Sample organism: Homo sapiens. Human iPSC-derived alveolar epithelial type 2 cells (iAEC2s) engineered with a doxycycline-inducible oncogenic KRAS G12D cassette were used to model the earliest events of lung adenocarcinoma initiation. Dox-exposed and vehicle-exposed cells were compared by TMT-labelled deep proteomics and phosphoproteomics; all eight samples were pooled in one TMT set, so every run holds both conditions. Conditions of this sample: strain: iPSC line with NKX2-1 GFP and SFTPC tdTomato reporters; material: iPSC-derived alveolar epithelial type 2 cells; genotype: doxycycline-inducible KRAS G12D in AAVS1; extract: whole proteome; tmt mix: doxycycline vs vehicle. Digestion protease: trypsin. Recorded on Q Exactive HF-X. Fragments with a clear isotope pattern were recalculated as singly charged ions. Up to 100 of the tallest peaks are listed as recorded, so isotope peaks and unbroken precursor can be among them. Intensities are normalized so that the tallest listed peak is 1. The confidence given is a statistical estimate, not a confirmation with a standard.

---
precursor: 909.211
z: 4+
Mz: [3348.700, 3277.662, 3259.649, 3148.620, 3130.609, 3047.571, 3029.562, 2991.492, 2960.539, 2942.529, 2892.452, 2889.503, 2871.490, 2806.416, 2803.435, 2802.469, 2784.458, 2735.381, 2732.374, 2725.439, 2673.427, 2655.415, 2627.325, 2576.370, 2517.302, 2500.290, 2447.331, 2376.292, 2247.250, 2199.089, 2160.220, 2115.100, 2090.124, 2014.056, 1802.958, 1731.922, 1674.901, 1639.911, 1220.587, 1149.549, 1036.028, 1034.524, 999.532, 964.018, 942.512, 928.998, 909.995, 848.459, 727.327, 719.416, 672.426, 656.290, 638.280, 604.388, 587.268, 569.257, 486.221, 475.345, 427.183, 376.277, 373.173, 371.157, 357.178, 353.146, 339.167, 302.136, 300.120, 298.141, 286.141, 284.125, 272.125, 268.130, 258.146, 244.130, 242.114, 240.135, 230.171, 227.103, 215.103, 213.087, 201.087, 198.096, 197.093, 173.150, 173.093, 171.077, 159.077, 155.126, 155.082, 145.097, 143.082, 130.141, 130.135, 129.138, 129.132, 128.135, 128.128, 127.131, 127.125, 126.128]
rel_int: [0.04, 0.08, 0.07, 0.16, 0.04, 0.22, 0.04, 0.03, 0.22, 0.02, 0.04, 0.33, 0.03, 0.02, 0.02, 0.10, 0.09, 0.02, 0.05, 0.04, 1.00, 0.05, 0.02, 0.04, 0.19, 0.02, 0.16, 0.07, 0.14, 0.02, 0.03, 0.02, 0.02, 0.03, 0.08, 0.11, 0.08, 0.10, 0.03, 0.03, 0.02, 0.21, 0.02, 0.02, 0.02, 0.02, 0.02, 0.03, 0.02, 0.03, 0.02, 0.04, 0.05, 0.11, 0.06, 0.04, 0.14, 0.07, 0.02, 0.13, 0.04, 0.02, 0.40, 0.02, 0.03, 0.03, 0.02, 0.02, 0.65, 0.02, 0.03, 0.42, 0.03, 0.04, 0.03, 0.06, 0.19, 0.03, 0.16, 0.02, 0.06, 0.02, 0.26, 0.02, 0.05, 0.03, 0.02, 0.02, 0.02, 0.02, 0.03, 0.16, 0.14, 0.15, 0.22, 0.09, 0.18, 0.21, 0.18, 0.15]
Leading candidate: [Acetyl]-ATAAETSASEPEAESK[TMT6plex]AGPK[TMT6plex]ADGEEDEVK[TMT6plex] (99%)
Modified residues: acetylation on the N-terminus, a TMT 6/10/11-plex tag on K16, a TMT 6/10/11-plex tag on K20 and a TMT 6/10/11-plex tag on K29; Calculated monoisotopic mass: 3632.8150 Da; From protein: Spliceosome associated factor 3, U4/U6 recycling protein (SART3, Q15020); Order not shown by the fragments: A1-T2, P19-K20, G23-E24
Interpreted peaks: [(2673.43, "y(19)+"), (286.14, "b(3)+"), (268.13, "b(3)-H2O+"), (357.18, "b(4)+"), (2889.50, "y(21)+"), (197.09, "b(2)-H2O+"), (3047.57, "y(23)+"), (129.13, "reporter"), (2960.54, "y(22)+"), (1034.52, "y(7)+"), (127.13, "reporter"), (230.17, "cleaved tag"), (127.13, "reporter"), (128.13, "reporter"), (215.10, "b(2)+"), (3148.62, "y(24)+"), (2447.33, "y(17)+"), (130.14, "reporter"), (126.13, "reporter"), (129.14, "reporter"), (2247.25, "y(15)+"), (130.14, "reporter"), (486.22, "b(5)+"), (376.28, "y(1)+"), (604.39, "y(3)+"), (1731.92, "y(12)+"), (2802.47, "y(20)+"), (2784.46, "y(20)-H2O+"), (128.14, "reporter"), (3277.66, "y(25)+"), (1802.96, "y(13)+"), (1674.90, "y(11)+"), (3259.65, "y(25)-H2O+"), (475.35, "y(2)+"), (2376.29, "y(16)+"), (201.09, "internal-AE"), (587.27, "b(6)+"), (173.09, "internal-TA"), (2655.42, "y(19)-H2O+"), (3029.56, "y(23)-H2O+"), (569.26, "b(6)-H2O+"), (373.17, "internal-TAAE"), (3130.61, "y(24)-H2O+"), (3348.70, "y(26)+"), (244.13, "internal-TAA"), (656.29, "b(7)-H2O+"), (2576.37, "y(18)+"), (339.17, "b(4)-H2O+"), (272.13, "internal-AAE"), (2160.22, "y(14)+"), (258.15, "a(3)+"), (719.42, "y(4)+"), (227.10, "internal-EP"), (302.14, "internal-AET"), (2871.49, "y(21)-H2O+"), (143.08, "internal-AA"), (1149.55, "y(8)+"), (1220.59, "y(9)+"), (848.46, "y(5)+"), (2942.53, "y(22)-H2O+"), (198.10, "b(2)-H2O+ isotope"), (145.10, "internal-TA-CO"), (284.13, "internal-AET-H2O"), (727.33, "b(8)-H2O+"), (155.08, "internal-GP"), (298.14, "internal-PEA"), (2803.44, "y(20)+ isotope"), (427.18, "internal-EPEA"), (159.08, "internal-SA")]